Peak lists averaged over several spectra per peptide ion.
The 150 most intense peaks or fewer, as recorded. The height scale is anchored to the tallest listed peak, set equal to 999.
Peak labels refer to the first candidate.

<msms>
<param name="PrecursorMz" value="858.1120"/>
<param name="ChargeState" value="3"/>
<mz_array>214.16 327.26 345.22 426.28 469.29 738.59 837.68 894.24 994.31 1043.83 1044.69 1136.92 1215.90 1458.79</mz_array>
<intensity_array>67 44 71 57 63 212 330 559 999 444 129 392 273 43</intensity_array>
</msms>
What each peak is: 738.59 y13^2, 837.68 y15^2, 894.24 y16^2, 994.31 y18^2, 1043.83 y19^2, 1136.92 y21^2, 1215.90 y23^2, 214.16 b3, 1458.79 y13-NH3, 469.29 b6-H2O
Candidates, best first:
  AAASADVTVLVVGADQSIERESLDR - strong, 90%
Calculated mass: 2571.3140 Da | Bond coverage: 8 of 24

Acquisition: Biological source: Zea mays. Peptide fragmentation: HCD. Fragments were measured at unit resolution, so match them within 0.5 m/z.